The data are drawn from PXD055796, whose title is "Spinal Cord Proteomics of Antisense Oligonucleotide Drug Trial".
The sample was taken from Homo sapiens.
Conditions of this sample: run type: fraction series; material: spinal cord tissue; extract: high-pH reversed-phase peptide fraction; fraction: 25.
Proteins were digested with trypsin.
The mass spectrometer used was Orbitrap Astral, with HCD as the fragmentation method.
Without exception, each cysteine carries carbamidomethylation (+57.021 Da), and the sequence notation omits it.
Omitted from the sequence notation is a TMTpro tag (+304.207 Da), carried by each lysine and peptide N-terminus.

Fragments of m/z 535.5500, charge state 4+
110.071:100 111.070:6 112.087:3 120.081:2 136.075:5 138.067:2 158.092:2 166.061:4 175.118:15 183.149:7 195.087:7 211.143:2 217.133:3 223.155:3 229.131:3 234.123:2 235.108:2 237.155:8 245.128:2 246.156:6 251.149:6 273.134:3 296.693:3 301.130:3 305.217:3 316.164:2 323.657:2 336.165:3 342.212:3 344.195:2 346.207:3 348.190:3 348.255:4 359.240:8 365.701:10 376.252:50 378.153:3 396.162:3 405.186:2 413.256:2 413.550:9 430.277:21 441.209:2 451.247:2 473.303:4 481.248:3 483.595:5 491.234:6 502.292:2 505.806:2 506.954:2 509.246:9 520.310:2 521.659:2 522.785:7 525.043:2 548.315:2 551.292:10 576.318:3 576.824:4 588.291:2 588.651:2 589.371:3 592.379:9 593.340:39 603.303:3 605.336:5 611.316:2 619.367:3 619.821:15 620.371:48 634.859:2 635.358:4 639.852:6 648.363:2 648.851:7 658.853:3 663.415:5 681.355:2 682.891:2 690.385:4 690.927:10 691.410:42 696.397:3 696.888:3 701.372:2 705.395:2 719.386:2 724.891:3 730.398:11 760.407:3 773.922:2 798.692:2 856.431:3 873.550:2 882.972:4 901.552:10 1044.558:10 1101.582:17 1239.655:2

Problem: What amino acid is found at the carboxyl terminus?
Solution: R (arginine).

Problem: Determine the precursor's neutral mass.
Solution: 2138.171 Da, obtained as 4 × (m/z − 1.00728).

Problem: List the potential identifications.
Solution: APFAPLHGGGSLHYALAR 0.99

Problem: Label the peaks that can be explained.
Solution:
ion	m/z
y1+	175.118
y2+	246.156
y3+	359.240
y4+	430.277
y5+	593.340
y6+	730.398
y6++	365.701
y10+	1044.558
y10++	522.785
y11+	1101.582
y11++	551.292
y12++	619.821
y12+++	413.550
y13+++	451.247
y14++	724.891
y14+++	483.595
y15++	760.407
y17+++	588.651
b1+	376.252
b2+	473.303
b3+	620.371
b4+	691.410
b6+	901.552
b8++	548.315
b9++	576.824
b10++	605.336
b11++	648.851
b12++	705.395
b13++	773.922
y1-NH3+	158.092
y2-NH3+	229.131
y3-NH3+	342.212
y4-NH3+	413.256
y5-NH3+	576.318
y12-NH3++	611.316
b11-H2O++	639.852
b12-H2O++	696.397
a1+	348.255
a3+	592.379
a4+	663.415
a6+	873.550
internal PL-CO	183.149
internal HG	195.087
internal PL	211.143
internal PF-CO	217.133
internal LH-CO	223.155
internal YA	235.108
internal PF	245.128
internal LH	251.149
internal HY-CO	273.134
internal HY	301.130
internal PFA	316.164
internal YAL	348.190
imm H	110.071
imm R-NH3	112.087
imm F	120.081
imm Y	136.075